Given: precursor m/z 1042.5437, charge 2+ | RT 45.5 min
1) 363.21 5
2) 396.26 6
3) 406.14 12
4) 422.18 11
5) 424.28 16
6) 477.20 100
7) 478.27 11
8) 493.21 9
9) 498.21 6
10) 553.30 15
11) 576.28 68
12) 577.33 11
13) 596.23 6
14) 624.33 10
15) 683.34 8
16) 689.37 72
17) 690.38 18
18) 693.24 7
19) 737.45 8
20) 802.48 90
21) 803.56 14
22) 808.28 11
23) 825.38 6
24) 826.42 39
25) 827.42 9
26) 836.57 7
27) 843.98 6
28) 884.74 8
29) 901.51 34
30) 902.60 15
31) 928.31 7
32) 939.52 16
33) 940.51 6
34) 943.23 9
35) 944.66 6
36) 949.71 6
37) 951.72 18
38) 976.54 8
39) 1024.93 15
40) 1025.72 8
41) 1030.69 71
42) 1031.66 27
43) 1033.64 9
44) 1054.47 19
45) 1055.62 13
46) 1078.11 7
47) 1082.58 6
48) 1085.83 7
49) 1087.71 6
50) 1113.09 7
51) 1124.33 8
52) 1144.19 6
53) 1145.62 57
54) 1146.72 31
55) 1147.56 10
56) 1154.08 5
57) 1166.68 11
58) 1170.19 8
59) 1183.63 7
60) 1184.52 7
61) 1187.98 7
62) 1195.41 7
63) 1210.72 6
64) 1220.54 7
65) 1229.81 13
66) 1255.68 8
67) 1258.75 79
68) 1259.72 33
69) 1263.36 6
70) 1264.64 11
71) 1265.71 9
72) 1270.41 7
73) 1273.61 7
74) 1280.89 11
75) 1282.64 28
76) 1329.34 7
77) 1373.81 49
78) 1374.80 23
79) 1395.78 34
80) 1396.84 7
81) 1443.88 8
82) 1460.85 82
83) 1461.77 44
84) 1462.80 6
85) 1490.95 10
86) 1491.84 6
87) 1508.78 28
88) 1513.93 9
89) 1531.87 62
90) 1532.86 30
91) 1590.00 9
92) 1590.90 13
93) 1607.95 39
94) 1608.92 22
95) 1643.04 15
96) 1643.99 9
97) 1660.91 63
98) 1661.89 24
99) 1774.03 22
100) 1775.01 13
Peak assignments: y3 = 363.21, a4 = 396.26, b4-18 = 406.14, b4 = 424.28, y5 = 477.20, y5 isotope = 478.27, b5 = 553.30, y6 = 576.28, y6 isotope = 577.33, b6 = 624.33, a7 = 683.34, y7 = 689.37, y7 isotope = 690.38, b7-18 = 693.24, y8 = 802.48, y8 isotope = 803.56, b8-18 = 808.28, b8 = 826.42, b8 isotope = 827.42, y9 = 901.51, y9 isotope = 902.60, b9 = 939.52, b9 isotope = 940.51, y18^2 = 951.72, y10 = 1030.69, y10 isotope = 1031.66, p-18^2 = 1033.64, b10 = 1054.47, b10 isotope = 1055.62, y11 = 1145.62, y11 isotope = 1146.72, b11 = 1183.63, y12 = 1258.75, y12 isotope = 1259.72, b12-18 = 1264.64, b12-18 isotope = 1265.71, b12 = 1282.64, y13 = 1373.81, y13 isotope = 1374.80, b13 = 1395.78, b13 isotope = 1396.84, y14-17 = 1443.88, y14 = 1460.85, y14 isotope = 1461.77, b14 = 1508.78, y15 = 1531.87, y15 isotope = 1532.86, b15-17 = 1590.90, b15 = 1607.95, b15 isotope = 1608.92, y16 = 1660.91, y16 isotope = 1661.89, y17 = 1774.03, y17 isotope = 1775.01
Peptide: [Gln->pyro-Glu]-QAKIEASDLDEVLLVGGSTR (99%)
Bond coverage: 15 of 19
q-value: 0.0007
Species: Mesomycoplasma hyopneumoniae
Residues the ladder does not order: Q1-A2, S18-R20

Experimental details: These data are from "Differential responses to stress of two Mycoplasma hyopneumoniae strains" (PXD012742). Organisms in this study: Mesomycoplasma hyopneumoniae J and Mesomycoplasma hyopneumoniae 7448. Recorded for this sample: strain: 7448; treatment: control (no stress). Digestion enzyme: trypsin. Peptides were fragmented with CID and the spectra were recorded on LTQ Orbitrap Elite. Expect fragment mass errors of up to 0.5 m/z.